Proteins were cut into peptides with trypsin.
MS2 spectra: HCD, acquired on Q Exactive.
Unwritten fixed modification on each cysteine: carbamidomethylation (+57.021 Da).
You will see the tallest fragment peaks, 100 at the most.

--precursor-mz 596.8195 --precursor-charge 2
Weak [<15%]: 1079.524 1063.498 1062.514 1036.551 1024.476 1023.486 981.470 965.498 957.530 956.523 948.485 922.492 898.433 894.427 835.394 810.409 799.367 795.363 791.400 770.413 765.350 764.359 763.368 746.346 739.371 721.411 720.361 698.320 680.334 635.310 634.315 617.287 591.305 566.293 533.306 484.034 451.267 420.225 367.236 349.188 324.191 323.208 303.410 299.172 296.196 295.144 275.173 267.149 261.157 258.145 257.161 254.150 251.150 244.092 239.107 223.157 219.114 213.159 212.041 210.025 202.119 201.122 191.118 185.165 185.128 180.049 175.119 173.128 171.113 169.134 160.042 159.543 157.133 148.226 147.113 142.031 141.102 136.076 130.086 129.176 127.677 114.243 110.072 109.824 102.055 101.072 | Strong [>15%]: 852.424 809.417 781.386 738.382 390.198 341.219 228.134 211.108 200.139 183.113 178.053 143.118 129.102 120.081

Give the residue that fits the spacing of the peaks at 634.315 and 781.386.
Spacing 147.071 -> phenylalanine (F), residue mass 147.068.

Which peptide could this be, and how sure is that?
1. LNLAFSR(+0.98)DQK - strong

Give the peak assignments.
101.072 Q immonium, 120.081 F immonium, 129.102 y1-H2O, 130.086 y1-NH3, 147.113 y1, 157.133 internal LA-CO, 185.128 internal LA, 191.118 internal AF-CO, 200.139 a2, 211.108 b2-NH3, 219.114 internal AF, 228.134 b2, 244.092 internal DQ, 257.161 y2-H2O, 258.145 y2-NH3, 275.173 y2, 299.172 internal NLA, 323.208 b3-H2O, 324.191 b3-NH3, 341.219 b3, 390.198 y3, 617.287 y5-NH3, 634.315 y5, 763.368 y6-H2O, 764.359 y6-NH3, 781.386 y6, 835.394 y7-NH3, 852.424 y7, 948.485 y8-NH3, 965.498 y8, 1062.514 y9-NH3

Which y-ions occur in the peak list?
y1, y2, y3, y5, y6, y7 and y8.

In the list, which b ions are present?
b2 and b3.

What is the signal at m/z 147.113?
Identity of m/z 147.113: y1 - the last residue (K), charge 1+.

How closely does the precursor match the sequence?
The error is -0.3 ppm, given a calculated m/z of 596.8197.